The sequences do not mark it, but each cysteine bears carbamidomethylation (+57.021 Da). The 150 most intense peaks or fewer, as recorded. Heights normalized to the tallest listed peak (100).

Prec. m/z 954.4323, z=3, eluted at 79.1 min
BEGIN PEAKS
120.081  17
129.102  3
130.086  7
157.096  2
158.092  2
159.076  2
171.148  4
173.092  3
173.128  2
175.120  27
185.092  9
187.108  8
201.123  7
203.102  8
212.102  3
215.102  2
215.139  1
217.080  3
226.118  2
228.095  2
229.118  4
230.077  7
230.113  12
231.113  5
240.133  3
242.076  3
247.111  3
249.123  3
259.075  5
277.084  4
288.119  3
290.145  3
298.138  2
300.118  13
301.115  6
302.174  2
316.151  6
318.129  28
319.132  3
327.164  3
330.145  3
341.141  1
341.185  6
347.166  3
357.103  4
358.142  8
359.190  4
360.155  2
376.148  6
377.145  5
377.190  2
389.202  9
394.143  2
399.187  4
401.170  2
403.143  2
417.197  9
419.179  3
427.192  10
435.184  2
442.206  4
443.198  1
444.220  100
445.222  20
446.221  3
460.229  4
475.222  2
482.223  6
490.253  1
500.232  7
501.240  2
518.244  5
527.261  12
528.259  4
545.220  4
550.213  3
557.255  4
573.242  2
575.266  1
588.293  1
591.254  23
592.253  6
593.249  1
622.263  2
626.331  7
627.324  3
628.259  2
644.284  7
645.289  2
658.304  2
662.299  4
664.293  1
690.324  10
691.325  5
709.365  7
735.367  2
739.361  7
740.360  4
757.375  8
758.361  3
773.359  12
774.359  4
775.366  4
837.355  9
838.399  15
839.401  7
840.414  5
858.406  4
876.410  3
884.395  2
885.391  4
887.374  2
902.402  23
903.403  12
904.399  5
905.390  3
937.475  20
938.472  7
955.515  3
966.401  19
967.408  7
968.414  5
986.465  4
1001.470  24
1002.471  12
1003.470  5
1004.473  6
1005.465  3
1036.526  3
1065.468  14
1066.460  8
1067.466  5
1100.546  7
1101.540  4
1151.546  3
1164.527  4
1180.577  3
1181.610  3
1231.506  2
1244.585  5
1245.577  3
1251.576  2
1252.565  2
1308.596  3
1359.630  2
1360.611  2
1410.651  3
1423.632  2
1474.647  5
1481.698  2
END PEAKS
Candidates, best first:
* TTDVTGSITQFTADDGSVVEM(ox)VM(ox)PGDR: 0.99
Chemical formula: C117H189N31O48S2 | Precursor error: +0.3 ppm | Matched intensity: 68% | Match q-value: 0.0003 | Protein match: Elongation factor Tu, chloroplastic (tufA, A0T0K6) | Protein's organism: Phaeodactylum tricornutum
Fragment assignments:
imm(F)	120.081
y1-NH3	158.092
internal TG	159.076
internal TA	173.092
internal VT-CO	173.128
y1	175.120
b2-H2O	185.092
internal SV	187.108
internal VT	201.123
b2	203.102
internal TQ-H2O	212.102
internal DV	215.102
internal IT	215.139
internal TD	217.080
internal VE	229.118
internal TQ	230.113
internal FT-H2O	231.113
internal M(ox)V	247.111
internal FT	249.123
internal EM(ox)-H2O	259.075
internal EM(ox)	277.084
internal TAD	288.119
y2	290.145
internal TDV-H2O	298.138
b3-H2O	300.118
internal TDV	316.151
b3	318.129
b3 iso1	319.132
y3	347.166
internal TGSI	359.190
a4	389.202
internal M(ox)VM(ox)	394.143
b4-H2O	399.187
internal TADD	403.143
b4	417.197
y7++	419.179
y4-NH3	427.192
internal FTAD	435.184
y4	444.220
y4 iso1	445.222
y4 iso2	446.221
internal VVEM(ox)	475.222
a5	490.253
b5-H2O	500.232
b5-H2O iso1	501.240
b5	518.244
b6-H2O	557.255
y5-H2O	573.242
b6	575.266
y5	591.254
y5 iso1	592.253
b7-H2O	644.284
b7-H2O iso1	645.289
b7	662.299
y6	690.324
y6 iso1	691.325
b8-H2O	757.375
y7-CH4SO	773.359
y7-CH4SO iso1	774.359
y7-CH4SO iso2	775.366
y7	837.355
y8-CH4SO	902.402
y8-CH4SO iso1	903.403
y8-CH4SO iso2	904.399
y8	966.401
y8 iso1	967.408
y8 iso2	968.414
b10-H2O	986.465
y9-CH4SO	1001.470
y9-CH4SO iso1	1002.471
y9-CH4SO iso2	1003.470
y9-CH4SO iso3	1004.473
y9	1065.468
b11	1151.546
y10	1164.527
y12-CH4SO	1244.585
y11	1251.576
y12	1308.596
y14-CH4SO	1474.647

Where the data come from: Material from Phaeodactylum tricornutum was analysed. The sample: strain: Pt1 CCMP2561; material: cells; time: 7 days. Protein cleavage by trypsin. Spectra were acquired by HCD fragmentation; the instrument was Q Exactive HF.